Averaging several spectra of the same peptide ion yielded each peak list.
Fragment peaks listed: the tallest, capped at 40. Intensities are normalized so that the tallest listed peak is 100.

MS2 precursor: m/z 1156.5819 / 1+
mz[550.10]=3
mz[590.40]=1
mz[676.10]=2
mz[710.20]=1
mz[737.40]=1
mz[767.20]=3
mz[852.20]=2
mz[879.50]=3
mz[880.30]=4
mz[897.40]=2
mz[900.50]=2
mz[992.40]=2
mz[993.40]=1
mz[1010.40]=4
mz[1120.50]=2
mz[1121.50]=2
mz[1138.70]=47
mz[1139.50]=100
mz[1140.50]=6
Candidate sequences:
1. QQYFC[Carbamidomethyl]GILK (prob. 99%)
Chemical formula: C53H81N13O14S
Calculated monoisotopic mass: 1155.5747 Da
From protein: Albumin (ALB, P19121)
Ion assignments:
m/z 900.50: y7
m/z 897.40: b7
m/z 992.40: b8-H2O
m/z 1138.70: prec-H2O
m/z 1139.50: prec-NH3
m/z 993.40: b8-H2O M+1

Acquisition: This sample is of Gallus gallus origin. Note that fragmentation was by CID. Fragment masses are of low resolution, good to about 0.5 m/z.